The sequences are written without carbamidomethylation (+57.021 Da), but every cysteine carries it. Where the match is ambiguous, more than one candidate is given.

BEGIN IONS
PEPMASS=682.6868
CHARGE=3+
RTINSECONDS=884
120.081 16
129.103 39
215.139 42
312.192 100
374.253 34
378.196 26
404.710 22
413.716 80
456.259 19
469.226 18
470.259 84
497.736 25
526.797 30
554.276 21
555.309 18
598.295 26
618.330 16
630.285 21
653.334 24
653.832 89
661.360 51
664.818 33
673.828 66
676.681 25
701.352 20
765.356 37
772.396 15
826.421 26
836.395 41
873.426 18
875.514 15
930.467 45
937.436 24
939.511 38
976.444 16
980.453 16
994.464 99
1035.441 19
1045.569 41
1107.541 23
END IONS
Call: KLM(ox)HQTALLGTAM(ox)EDARK [almost certain]
PTMs: oxidation on M3 and oxidation on M13
Backbone bonds with an ion: 9 of 17
Species: Danio rerio
Annotated peaks: 129.103: y1-H2O, 374.253: y3, 378.196: b6^2+, 404.710: b7-H2O^2+, 413.716: b7^2+, 469.226: y8^2+, 470.259: b8^2+, 497.736: y9^2+, 526.797: b9^2+, 554.276: y10^2+, 555.309: b10^2+, 618.330: y5, 676.681: p-H2O^3+, 765.356: y6, 772.396: y7-CH4SO, 826.421: b7, 836.395: y7, 875.514: b8-CH4SO, 930.467: y9-CH4SO, 937.436: y8, 939.511: b8, 976.444: y9-H2O, 994.464: y9, 1107.541: y10

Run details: Source organism: Danio rerio. The sample: material: gastrointestinal tract. The proteins were cleaved with trypsin. Data were collected with HCD fragmentation on Q Exactive HF.